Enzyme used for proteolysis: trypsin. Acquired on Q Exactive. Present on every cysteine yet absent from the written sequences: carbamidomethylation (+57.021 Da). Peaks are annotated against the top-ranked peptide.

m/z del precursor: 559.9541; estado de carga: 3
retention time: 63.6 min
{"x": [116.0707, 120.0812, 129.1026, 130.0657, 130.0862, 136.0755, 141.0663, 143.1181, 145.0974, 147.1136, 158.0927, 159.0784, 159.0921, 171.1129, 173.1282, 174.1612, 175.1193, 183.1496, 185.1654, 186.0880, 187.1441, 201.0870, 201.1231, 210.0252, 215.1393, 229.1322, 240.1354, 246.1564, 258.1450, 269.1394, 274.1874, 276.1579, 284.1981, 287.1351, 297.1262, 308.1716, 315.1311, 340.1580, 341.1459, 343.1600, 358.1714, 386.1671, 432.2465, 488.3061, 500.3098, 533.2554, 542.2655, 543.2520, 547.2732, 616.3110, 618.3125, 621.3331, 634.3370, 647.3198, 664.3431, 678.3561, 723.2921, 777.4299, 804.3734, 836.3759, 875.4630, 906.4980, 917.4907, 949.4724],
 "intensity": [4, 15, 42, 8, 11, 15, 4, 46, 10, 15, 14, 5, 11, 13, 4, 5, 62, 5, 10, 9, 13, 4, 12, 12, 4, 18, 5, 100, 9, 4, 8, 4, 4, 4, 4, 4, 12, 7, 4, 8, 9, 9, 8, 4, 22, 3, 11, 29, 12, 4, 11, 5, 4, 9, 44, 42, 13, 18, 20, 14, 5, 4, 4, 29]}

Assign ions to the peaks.
129.1026 y1-H2O, 130.0657 y2-NH3 2+, 130.0862 y1-NH3, 143.1181 a2, 147.1136 y1, 171.1129 b2, 258.1450 y2-H2O, 276.1579 y2, 308.1716 b3, 341.1459 int. ENP, 343.1600 int. AN[Deamidated]GV, 432.2465 y4, 547.2732 y5, 618.3125 y6, 647.3198 b6-NH3, 664.3431 b6, 804.3734 y8

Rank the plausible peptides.
1) GLHLENPLGEAN[Deamidated]GVEK, probability 99%

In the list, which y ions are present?
y1, y2, y4, y5, y6 and y8.